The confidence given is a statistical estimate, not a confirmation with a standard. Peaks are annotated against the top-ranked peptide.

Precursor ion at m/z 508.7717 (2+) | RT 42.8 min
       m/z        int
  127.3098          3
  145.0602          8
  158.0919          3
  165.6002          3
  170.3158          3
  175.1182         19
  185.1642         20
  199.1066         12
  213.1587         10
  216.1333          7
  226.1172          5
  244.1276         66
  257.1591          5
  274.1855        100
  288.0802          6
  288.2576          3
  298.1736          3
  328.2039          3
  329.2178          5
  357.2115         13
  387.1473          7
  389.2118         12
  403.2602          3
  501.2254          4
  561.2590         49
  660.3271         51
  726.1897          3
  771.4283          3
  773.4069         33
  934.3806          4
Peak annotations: {"145.06": "b2+", "158.09": "y1-NH3+", "175.12": "y1+", "185.16": "internal VI-CO", "213.16": "internal VI", "216.13": "a3+", "226.12": "b3-H2O+", "244.13": "b3+", "257.16": "y2-NH3+", "274.19": "y2+", "288.08": "internal GDD", "329.22": "a4+", "357.21": "b4+", "387.15": "internal VGDD", "389.21": "y3+", "561.26": "y5+", "660.33": "y6+", "773.41": "y7+"}
Assignment: SGVIVGDDVR (confident, 99%)
Precursor error: -1.0 ppm; Intensity explained: 90%; Bonds covered: 7 of 9; Protein: Fructose-bisphosphate aldolase (DASC09_045880, A0AAV5QQR6); Residues: 11-20; Measured neutral mass: 1015.529 Da; Residues the ladder does not order: S1-G2, G6-D7

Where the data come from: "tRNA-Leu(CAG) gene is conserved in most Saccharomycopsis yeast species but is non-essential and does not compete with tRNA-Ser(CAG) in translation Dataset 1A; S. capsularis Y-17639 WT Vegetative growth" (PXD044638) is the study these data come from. Organism of origin: Saccharomycopsis capsularis. The sample: strain: NRRL Y-17639; genotype: wild type; material: cells; medium: YPD agar; time: vegetative growth, 3 days. The digesting enzyme was trypsin. Fragmentation: HCD; instrument: Q Exactive.